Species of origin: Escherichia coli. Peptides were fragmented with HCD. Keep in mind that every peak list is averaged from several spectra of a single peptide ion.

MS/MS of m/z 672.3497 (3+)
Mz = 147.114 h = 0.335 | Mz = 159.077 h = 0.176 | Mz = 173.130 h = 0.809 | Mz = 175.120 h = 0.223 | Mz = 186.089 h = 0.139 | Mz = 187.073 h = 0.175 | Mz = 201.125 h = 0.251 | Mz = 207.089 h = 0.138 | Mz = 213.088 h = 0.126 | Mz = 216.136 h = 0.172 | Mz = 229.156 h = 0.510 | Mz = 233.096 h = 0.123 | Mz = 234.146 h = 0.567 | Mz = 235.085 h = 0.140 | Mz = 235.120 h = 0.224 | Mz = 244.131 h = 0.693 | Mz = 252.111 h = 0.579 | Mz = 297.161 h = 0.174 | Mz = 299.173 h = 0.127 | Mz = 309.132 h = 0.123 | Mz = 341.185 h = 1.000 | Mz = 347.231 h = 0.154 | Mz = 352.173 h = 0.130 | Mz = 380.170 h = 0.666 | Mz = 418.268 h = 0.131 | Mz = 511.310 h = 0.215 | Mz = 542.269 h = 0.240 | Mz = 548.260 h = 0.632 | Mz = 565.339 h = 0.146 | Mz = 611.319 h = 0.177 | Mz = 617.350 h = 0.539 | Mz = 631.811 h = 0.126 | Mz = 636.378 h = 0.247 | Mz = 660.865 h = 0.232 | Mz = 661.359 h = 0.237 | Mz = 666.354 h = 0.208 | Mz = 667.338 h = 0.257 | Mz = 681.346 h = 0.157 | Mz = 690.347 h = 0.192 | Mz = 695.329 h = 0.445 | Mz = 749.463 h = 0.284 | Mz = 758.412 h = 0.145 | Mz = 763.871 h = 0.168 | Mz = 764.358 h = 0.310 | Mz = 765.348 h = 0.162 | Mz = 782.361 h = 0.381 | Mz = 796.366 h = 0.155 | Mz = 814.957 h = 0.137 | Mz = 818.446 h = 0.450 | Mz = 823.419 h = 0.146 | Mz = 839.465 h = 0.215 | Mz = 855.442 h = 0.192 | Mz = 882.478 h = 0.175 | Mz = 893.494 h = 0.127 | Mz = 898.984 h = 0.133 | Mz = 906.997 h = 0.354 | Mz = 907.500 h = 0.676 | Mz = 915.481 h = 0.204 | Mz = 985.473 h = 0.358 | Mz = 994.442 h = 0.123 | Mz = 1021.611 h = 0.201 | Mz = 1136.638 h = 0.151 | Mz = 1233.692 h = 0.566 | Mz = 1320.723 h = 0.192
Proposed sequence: HNGAPAFSPDGSKLAFALSK
Confidence: 99%
Matched intensity: 55%
Bond coverage: 15 of 19
From protein: Tol-Pal system protein TolB (tolB, P0A855)
Fragment matches: 147.114: y1; 201.125: y4-NH3^2+; 213.088: PD internal; 216.136: y2-H2O; 234.146: y2; 235.085: b2-NH3; 252.111: b2; 297.161: GAPA internal; 309.132: b3; 347.231: y3; 352.173: a4; 380.170: b4; 418.268: y4; 511.310: y10^2+; 548.260: b6; 565.339: y5; 617.350: y12^2+; 636.378: y6; 660.865: y13^2+; 661.359: y13^2+ M+1; 666.354: precursor-H2O^3+; 667.338: a7; 690.347: b14^2+; 695.329: b7; 749.463: y7; 764.358: b8-H2O; 765.348: b8-H2O M+1; 782.361: b8; 818.446: y16^2+; 882.478: y18^2+; 994.442: b10; 1021.611: y10; 1136.638: y11; 1233.692: y12; 1320.723: y13